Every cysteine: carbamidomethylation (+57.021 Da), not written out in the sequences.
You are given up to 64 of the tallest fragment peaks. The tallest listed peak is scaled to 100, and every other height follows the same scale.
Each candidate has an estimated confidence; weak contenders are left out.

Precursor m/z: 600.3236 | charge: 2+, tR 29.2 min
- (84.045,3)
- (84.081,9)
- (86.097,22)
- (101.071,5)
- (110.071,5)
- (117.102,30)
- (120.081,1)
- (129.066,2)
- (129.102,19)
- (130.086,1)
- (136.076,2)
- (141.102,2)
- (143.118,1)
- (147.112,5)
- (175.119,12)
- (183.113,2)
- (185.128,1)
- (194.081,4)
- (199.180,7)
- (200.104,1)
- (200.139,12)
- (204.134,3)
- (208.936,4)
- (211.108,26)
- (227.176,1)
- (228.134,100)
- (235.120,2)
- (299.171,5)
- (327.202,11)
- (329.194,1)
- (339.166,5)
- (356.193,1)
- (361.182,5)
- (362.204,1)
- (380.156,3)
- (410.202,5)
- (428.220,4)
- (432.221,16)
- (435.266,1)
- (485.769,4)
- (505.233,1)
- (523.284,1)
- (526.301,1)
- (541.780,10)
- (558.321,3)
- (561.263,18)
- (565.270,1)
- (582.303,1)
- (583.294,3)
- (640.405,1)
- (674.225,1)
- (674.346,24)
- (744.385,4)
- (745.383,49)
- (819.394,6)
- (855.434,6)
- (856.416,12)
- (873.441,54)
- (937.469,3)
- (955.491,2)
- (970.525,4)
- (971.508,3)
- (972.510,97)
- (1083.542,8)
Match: VQVQALEAGER (confidence 99%)
Mods: none | Elemental formula: C50H86N16O18 | Cleavages seen: 8 of 10 | Order taken from the database: V1-Q2, G9-E10
Fragment ions: {"84.045": "Imm-E-H2O", "86.097": "Imm-L/I", "101.071": "Imm-Q", "129.066": "AG internal", "175.119": "y1", "185.128": "AL internal", "200.104": "QA internal", "200.139": "a2", "211.108": "b2-NH3", "228.134": "b2", "299.171": "VQA internal", "327.202": "b3", "356.193": "QVQ internal", "361.182": "y3", "428.220": "y8-H2O++", "432.221": "y4", "526.301": "b5", "541.780": "y10-H2O++", "561.263": "y5", "674.346": "y6", "745.383": "y7", "855.434": "y8-H2O", "856.416": "y8-NH3", "873.441": "y8", "955.491": "y9-NH3", "972.510": "y9", "1083.542": "y10-NH3"}

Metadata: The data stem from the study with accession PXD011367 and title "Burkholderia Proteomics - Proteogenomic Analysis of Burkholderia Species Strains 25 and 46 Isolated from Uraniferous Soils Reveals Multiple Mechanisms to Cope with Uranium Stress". Sample origin: Burkholderia sp. H5.7(2011). Conditions of this sample: strain: SRS-46; genome: SAMN08567954; material: cells; treatment: uranyl nitrate; dose: 1000 µM uranium; time: 1 day; medium: 4 M medium with 0.04% yeast extract. Proteins were cut into peptides with trypsin. MS instrument: Q Exactive.